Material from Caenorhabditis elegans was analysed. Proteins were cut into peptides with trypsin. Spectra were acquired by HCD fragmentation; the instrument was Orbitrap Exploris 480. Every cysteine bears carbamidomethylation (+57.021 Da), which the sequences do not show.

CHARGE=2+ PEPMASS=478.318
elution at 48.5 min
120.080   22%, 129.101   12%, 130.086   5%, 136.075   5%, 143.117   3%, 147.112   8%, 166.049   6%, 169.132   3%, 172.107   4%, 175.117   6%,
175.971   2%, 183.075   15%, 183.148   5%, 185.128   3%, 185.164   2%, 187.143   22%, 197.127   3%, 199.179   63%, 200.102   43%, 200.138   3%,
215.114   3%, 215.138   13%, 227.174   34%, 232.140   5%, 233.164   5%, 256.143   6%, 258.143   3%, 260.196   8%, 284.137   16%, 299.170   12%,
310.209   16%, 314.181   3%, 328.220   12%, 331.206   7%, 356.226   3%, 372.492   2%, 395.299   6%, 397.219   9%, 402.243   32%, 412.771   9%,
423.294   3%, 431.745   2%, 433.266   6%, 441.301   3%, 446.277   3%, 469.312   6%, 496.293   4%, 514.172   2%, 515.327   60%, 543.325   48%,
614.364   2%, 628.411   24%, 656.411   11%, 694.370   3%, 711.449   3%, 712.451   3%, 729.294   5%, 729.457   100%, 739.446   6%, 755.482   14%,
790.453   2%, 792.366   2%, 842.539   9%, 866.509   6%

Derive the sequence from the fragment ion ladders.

Since the precursor at m/z 478.318 has charge 2+, its neutral mass is 954.621 Da.

In the y series, reading runs from the C-terminus and begins at water plus a proton (19.018):
y1 175.117: +156.099 = R
y2 232.140: +57.023 = G
y3 331.206: +99.066 = V
y4 402.243: +71.037 = A
y5 515.327: +113.084 = L/I
y6 628.411: +113.084 = L/I
y7 729.457: +101.046 = T
y8 842.539: +113.082 = L/I
Remaining mass between the last y ion and MH+: 113.09 = L/I

b ladder, read from the N-terminal end, beginning with a proton (1.007):
b2 227.174: +226.167 = possibly L/I + L/I
b3 328.220: +101.046 = T
b4 441.301: +113.081 = L/I

LLTILAVGR, calculated mass 954.623 Da, is the peptide that was matched. Caveat: nothing in these steps tells L from I.

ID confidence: 99%
Assignments: 729.457 is y(7) | 199.179 is a(2) | 515.327 is y(5) | 227.174 is b(2) | 402.243 is y(4) | 628.411 is y(6) | 187.143 is internal LT-CO | 310.209 is b(3)-H2O | 215.138 is internal LT | 328.220 is b(3) | 412.771 is y(8)-H2O²⁺ | 842.539 is y(8) | 331.206 is y(3) | 175.117 is y(1) | 469.312 is p-H2O²⁺ | 232.140 is y(2) | 423.294 is b(4)-H2O | 197.127 is internal LT-H2O | 215.114 is y(2)-NH3 | 356.226 is y(7)-H2O²⁺ | 314.181 is y(3)-NH3 | 185.128 is internal LA | 711.449 is y(7)-H2O | 441.301 is b(4)